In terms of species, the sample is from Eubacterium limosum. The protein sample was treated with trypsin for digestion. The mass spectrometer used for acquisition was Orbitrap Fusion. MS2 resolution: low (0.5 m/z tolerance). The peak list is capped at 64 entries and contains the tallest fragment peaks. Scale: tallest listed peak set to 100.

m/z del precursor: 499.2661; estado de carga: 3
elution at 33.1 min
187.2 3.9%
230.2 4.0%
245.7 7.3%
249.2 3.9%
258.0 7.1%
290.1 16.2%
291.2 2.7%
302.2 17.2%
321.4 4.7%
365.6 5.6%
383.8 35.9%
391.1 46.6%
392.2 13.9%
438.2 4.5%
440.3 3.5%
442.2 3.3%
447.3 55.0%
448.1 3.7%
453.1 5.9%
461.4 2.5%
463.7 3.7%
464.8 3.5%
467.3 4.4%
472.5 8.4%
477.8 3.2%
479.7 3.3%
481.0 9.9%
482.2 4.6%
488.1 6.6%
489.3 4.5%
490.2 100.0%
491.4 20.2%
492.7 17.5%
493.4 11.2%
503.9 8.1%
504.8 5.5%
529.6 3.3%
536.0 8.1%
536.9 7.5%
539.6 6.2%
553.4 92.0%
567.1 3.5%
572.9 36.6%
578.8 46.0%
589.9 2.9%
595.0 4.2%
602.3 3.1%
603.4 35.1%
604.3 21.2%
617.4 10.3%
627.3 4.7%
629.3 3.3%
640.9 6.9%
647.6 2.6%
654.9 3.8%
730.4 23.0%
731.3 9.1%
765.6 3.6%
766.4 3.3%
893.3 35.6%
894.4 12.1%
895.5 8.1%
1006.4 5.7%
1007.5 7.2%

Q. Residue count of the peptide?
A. Residue count: 12.

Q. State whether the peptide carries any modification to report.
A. No, none.

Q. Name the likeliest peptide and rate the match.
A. KEDMLLYIVTDR
ID confidence: 0.99

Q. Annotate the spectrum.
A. 290.1 y2 | 391.1 y3 | 490.2 y4 | 603.4 y5 | 302.2 y5^2 | 383.8 y6^2 | 440.3 y7^2 | 258.0 b2 | 617.4 b5 | 730.4 b6 | 893.3 b7 | 447.3 b7^2 | 1006.4 b8 | 503.9 b8^2 | 553.4 b9^2 | 230.2 a2 | 493.4 parent-H2O^3 | 392.2 y3 M+1 | 491.4 y4 M+1 | 731.3 b6 M+1 | 894.4 b7 M+1

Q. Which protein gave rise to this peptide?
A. Thiamine-phosphate synthase (thiE, A0ABT5UP36), residues 7 to 18.

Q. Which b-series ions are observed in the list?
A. b2, b5, b6, b7, b8 and b9.

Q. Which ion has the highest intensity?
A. m/z 490.2 is identified as y4, representing the last 4 residues (VTDR), charge 1+.